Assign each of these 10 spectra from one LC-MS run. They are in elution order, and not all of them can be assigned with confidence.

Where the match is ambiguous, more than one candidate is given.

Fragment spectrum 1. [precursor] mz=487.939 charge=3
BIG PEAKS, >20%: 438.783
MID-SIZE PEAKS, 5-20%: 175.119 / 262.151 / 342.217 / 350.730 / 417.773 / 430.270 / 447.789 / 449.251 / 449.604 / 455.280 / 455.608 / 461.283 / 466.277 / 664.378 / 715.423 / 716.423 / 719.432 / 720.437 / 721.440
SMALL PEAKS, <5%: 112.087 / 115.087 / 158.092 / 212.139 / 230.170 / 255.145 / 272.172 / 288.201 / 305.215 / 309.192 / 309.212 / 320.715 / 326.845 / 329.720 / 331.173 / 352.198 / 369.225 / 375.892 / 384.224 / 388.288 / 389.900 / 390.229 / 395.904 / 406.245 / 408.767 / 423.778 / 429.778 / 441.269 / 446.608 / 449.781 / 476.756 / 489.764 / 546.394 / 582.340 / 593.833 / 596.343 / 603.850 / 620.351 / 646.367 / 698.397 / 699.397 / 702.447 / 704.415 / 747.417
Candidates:
1) (+304.21)-RRT(+79.97)PTPPPR, probability 99%
Intensity explained: 26%; Backbone bonds with an ion: 6 of 8; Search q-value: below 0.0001; Taxon: Homo sapiens
Peak assignments: 175.119 y1, 272.172 y2, 369.225 y3, 466.277 y4, 664.378 y6, 309.212 b2^2, 158.092 y1-NH3, 255.145 y2-NH3, 352.198 y3-NH3, 449.251 y4-NH3, 646.367 y6-H2O, 747.417 y7-H3PO4, 350.730 b3-H3PO4^2, 449.781 b5-H3PO4^2, 489.764 b5-H2O^2, 455.280 prec-H3PO4^3, 112.087 imm(R-NH3), 305.215 cleaved tag

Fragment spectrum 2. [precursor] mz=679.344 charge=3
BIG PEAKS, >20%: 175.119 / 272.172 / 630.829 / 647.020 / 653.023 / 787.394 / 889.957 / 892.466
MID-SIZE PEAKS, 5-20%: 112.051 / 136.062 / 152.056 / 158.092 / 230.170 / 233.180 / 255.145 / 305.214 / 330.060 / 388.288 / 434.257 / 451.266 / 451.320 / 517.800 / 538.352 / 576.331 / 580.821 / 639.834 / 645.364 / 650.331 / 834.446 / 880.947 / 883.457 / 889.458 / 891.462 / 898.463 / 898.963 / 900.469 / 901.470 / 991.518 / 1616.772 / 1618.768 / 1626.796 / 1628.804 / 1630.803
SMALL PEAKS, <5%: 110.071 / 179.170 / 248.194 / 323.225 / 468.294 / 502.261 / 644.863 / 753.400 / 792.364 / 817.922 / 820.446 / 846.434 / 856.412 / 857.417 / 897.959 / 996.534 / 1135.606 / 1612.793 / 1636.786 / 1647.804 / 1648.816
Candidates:
1) (+304.21)-ETDK(+304.21)S(+79.97)PTSTEPR, probability 99%
Intensity explained: 32%; Backbone bonds with an ion: 6 of 11; Taxon: Homo sapiens
Peak assignments: 175.119 y1, 272.172 y2, 502.261 y4, 787.394 y7, 434.257 b1, 650.331 b3, 158.092 y1-NH3, 255.145 y2-NH3, 856.412 y8-H3PO4, 644.863 y9-H3PO4^2, 576.331 b5-H3PO4^2, 305.214 cleaved tag

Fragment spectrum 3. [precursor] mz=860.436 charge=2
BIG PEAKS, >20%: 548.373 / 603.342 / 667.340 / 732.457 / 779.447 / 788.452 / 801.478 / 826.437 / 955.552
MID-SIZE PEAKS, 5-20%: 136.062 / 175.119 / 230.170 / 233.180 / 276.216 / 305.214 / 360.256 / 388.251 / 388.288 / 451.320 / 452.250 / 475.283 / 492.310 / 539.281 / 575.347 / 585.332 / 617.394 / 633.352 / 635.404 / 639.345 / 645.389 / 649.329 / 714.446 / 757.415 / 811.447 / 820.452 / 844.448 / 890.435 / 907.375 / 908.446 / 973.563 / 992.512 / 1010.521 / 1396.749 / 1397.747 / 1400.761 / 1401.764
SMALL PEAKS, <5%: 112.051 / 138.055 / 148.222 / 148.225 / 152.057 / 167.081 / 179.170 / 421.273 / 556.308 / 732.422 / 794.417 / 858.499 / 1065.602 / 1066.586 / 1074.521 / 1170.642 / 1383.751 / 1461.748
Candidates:
1) (+304.21)-M(+15.99)SQPGS(+79.97)PSPK(+304.21), probability 95%
Intensity explained: 53%; Backbone bonds with an ion: 7 of 9; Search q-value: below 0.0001; Taxon: Homo sapiens
Peak assignments: 451.320 y1, 548.373 y2, 635.404 y3, 732.457 y4, 452.250 b1, 539.281 b2, 667.340 b3, 617.394 y3-H2O, 714.446 y4-H2O, 801.478 y5-H3PO4, 858.499 y6-H3PO4, 955.552 y7-H3PO4, 1170.642 y9-H3PO4, 475.283 b2-CH4SO, 603.342 b3-CH4SO, 649.329 b3-H2O, 757.415 b5-CH4SO, 890.435 b6-H3PO4, 1074.521 b8-H3PO4, 639.345 a3, 811.447 prec-H3PO4^2, 305.214 cleaved tag

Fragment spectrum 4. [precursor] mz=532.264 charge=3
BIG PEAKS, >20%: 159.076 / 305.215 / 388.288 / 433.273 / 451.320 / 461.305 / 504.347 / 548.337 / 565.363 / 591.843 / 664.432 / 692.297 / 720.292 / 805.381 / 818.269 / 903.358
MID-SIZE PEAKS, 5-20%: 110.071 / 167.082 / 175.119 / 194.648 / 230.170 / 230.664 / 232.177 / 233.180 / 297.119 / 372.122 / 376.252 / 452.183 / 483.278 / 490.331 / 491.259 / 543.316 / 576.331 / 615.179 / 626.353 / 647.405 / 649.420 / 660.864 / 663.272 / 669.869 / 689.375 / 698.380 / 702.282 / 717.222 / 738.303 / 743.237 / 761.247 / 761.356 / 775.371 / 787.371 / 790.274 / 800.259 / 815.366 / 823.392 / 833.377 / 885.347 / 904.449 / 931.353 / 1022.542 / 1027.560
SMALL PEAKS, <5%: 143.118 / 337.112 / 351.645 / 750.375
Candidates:
1) (+304.21)-VY(+79.97)GTTGT(+79.97)K(+304.21), probability 55%
2) (+304.21)-VY(+79.97)GTT(+79.97)GTK(+304.21), probability 25%
3) (+304.21)-VY(+79.97)GT(+79.97)TGTK(+304.21), probability 10%
Taxon: Homo sapiens
Peak assignments for the first candidate: 451.320 y1, 805.381 b4, 787.371 b4-H2O, 305.215 cleaved tag

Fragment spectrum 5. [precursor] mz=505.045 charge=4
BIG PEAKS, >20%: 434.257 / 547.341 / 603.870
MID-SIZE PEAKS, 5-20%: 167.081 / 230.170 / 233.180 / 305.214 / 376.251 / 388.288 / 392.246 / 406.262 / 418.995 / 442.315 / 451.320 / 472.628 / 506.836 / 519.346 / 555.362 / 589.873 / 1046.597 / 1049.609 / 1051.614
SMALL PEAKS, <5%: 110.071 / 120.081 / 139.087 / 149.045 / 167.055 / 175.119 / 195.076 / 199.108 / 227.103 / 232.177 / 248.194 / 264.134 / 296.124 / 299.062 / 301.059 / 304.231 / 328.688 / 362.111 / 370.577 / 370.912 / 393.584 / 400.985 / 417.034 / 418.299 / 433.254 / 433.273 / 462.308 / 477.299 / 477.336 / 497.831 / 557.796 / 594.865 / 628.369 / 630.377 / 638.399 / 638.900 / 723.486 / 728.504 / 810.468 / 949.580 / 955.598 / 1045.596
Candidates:
1) (+304.21)-ELPPS(+79.97)PEK(+304.21)K(+304.21), probability 99%
Intensity explained: 60%; Backbone bonds with an ion: 6 of 8; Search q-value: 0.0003; Taxon: Homo sapiens
Peak assignments: 451.320 y1, 442.315 y2^2, 506.836 y3^2, 555.362 y4^2, 370.577 y4^3, 434.257 b1, 547.341 b2, 497.831 y3-H2O^2, 589.873 y5-H3PO4^2, 638.399 y6-H3PO4^2, 810.468 b5-H3PO4, 406.262 a1, 519.346 a2, 199.108 internal PE-CO, 227.103 internal PE, 362.111 internal PPS(+79.97), 305.214 cleaved tag, 370.912 y4^3+i, 638.900 y6-H3PO4^2+i

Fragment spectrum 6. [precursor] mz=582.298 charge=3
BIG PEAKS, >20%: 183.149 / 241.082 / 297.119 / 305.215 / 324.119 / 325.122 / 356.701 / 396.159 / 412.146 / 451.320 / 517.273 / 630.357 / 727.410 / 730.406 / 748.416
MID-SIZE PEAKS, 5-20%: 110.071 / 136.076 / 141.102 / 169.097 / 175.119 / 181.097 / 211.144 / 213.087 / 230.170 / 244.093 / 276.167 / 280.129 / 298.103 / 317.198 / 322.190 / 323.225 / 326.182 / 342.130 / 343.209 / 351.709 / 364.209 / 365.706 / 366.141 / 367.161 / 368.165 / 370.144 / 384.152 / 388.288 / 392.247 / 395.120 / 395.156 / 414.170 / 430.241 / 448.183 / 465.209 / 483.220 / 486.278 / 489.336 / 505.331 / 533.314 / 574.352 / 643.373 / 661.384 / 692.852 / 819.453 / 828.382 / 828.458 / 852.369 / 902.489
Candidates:
1) (+304.21)-SLS(+79.97)SSATPLSSPAR, probability 80%
2) (+304.21)-SLSS(+79.97)SATPLSSPAR, probability 10%
3) (+304.21)-SLSSS(+79.97)ATPLSSPAR, probability 10%
Taxon: Homo sapiens
Peak assignments for the first candidate: 175.119 y1, 343.209 y3, 430.241 y4, 517.273 y5, 630.357 y6, 727.410 y7, 364.209 y7^2, 828.458 y8, 392.247 b1, 505.331 b2, 326.182 y3-NH3, 574.352 b3-H3PO4, 661.384 b4-H3PO4, 748.416 b5-H3PO4, 828.382 b5-H2O, 819.453 b6-H3PO4, 305.215 cleaved tag

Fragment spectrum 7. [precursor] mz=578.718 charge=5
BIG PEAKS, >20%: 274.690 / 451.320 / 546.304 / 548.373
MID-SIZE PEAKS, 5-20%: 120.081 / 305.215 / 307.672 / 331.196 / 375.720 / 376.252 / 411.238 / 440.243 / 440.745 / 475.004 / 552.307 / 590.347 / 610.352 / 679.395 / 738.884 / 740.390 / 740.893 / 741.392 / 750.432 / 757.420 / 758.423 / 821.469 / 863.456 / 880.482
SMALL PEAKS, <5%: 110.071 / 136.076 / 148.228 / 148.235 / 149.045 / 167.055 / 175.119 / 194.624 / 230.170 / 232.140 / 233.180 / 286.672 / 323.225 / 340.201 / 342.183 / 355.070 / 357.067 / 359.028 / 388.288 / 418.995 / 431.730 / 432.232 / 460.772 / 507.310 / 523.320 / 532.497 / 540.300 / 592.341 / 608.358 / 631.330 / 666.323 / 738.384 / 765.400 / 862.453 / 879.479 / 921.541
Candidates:
1) (+304.21)-TTTAAAVASTGPSSRS(+79.97)PSTLLPK(+304.21), probability 35%
2) (+304.21)-TTTAAAVASTGPSSRSPS(+79.97)TLLPK(+304.21), probability 10%
3) (+304.21)-TTTAAAVAS(+79.97)TGPSSRSPSTLLPK(+304.21), probability 10%
4) (+304.21)-TTTAAAVASTGPSSRSPST(+79.97)LLPK(+304.21), probability 10%
5) other, probability 35%
Peak assignments for the first candidate: 451.320 y1, 548.373 y2, 274.690 y2^2, 507.310 b2, 608.358 b3, 679.395 b4, 750.432 b5, 821.469 b6, 590.347 b3-H2O, 305.215 cleaved tag

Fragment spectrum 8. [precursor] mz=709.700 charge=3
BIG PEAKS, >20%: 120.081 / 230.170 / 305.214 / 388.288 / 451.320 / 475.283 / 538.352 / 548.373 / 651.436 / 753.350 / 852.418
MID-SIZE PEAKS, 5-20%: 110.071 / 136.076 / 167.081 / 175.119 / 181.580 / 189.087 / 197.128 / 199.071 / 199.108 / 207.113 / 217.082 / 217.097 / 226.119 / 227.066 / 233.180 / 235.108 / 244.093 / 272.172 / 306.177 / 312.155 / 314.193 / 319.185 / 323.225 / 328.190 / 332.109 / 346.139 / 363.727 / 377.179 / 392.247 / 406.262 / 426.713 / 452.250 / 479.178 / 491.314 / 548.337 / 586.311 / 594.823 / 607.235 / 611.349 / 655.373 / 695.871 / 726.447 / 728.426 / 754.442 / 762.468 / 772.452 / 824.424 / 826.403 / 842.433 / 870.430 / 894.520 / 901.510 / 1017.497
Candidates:
1) (+304.21)-TS(+79.97)PTVFSEDQLSK(+304.21), probability 99%
Intensity explained: 57%; Backbone bonds with an ion: 7 of 12; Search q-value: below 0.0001; Taxon: Homo sapiens
Peak assignments: 451.320 y1, 538.352 y2, 651.436 y3, 894.520 y5, 406.262 b1, 870.430 b5, 1017.497 b6, 762.468 y4-NH3, 475.283 b2-H3PO4, 753.350 b4-H2O, 772.452 b5-H3PO4, 852.418 b5-H2O, 842.433 a5, 189.087 internal SE-CO, 199.071 internal SE-H2O, 199.108 internal PT, 207.113 internal FS-CO, 217.082 internal SE, 217.097 internal FS-H2O, 235.108 internal FS, 244.093 internal DQ, 332.109 internal SED, 479.178 internal FSED, 120.081 imm(F), 305.214 cleaved tag

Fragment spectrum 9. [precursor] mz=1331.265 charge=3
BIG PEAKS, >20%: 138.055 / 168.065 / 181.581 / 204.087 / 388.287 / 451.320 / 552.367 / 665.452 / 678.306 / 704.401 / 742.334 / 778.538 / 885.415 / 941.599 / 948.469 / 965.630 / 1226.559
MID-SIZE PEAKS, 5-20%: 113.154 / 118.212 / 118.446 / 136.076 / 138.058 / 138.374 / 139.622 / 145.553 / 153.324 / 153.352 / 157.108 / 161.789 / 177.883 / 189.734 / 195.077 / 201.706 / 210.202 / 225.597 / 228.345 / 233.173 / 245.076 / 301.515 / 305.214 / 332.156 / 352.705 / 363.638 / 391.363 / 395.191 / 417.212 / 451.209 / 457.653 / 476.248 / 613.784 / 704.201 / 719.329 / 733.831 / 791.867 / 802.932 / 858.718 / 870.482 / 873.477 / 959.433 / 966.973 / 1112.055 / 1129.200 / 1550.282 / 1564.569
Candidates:
1) (+304.21)-RQDEDYDEQVEES(+79.97)LQDEDDNDVYILTK(+304.21), probability 85%
2) other, probability 15%
Intensity explained: 34%; Backbone bonds with an ion: 11 of 26; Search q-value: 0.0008; Taxon: Homo sapiens
Peak assignments: 451.320 y1, 552.367 y2, 665.452 y3, 778.538 y4, 941.599 y5, 704.401 b3, 352.705 b3^2, 948.469 b5, 1226.559 b7, 613.784 b7^2, 678.306 b8^2, 742.334 b9^2, 791.867 b10^2, 136.076 imm(Y), 305.214 cleaved tag

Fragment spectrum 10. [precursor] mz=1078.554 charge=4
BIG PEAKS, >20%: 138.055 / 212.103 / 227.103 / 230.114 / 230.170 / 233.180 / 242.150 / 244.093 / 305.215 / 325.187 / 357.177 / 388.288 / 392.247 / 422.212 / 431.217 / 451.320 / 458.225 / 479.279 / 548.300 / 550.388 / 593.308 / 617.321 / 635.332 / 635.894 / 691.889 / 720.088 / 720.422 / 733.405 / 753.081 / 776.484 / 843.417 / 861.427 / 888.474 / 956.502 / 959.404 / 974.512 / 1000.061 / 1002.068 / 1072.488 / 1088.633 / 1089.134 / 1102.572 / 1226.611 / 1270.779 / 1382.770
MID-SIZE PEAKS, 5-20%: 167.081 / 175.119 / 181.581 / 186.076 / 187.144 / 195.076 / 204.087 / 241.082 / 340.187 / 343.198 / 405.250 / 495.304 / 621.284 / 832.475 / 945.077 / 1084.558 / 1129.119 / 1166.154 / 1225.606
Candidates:
1) (+304.21)-SSSS(+79.97)PELQTLQDILGDPGDK(+304.21)ADVGRLS(+79.97)PEVK(+304.21), probability 55%
2) (+304.21)-SSS(+79.97)SPELQTLQDILGDPGDK(+304.21)ADVGRLS(+79.97)PEVK(+304.21), probability 30%
Taxon: Homo sapiens
Peak assignments for the first candidate: 451.320 y1, 550.388 y2, 776.484 y4, 392.247 b1, 479.279 b2, 959.404 b6, 1072.488 b7, 1270.779 y9-H3PO4, 635.894 y9-H3PO4^2, 945.077 y12-H3PO4^2, 548.300 b3-H2O, 635.332 b4-H3PO4, 861.427 b6-H3PO4, 974.512 b7-H3PO4, 1102.572 b8-H3PO4, 325.187 internal LQT-H2O, 340.187 internal PEL, 343.198 internal LQT, 357.177 internal LQD, 458.225 internal TLQD, 888.474 internal PGDK(+304.21)AD, 305.215 cleaved tag

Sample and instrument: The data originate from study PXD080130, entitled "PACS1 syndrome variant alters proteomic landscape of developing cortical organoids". The sample is from Homo sapiens. Organoids were sonicated and digested with trypsin on S-Traps, then labelled in five TMTpro 16-plexes with a pooled reference channel. Peptides were split for high-pH reverse-phase fractionation (8 fractions) and Fe-NTA phosphopeptide enrichment (5 fractions), then analysed on an Orbitrap Fusion Lumos. The sample: material: cortical organoids. Peptides were produced with trypsin as the protease. Spectra were recorded on Orbitrap Fusion Lumos using HCD fragmentation.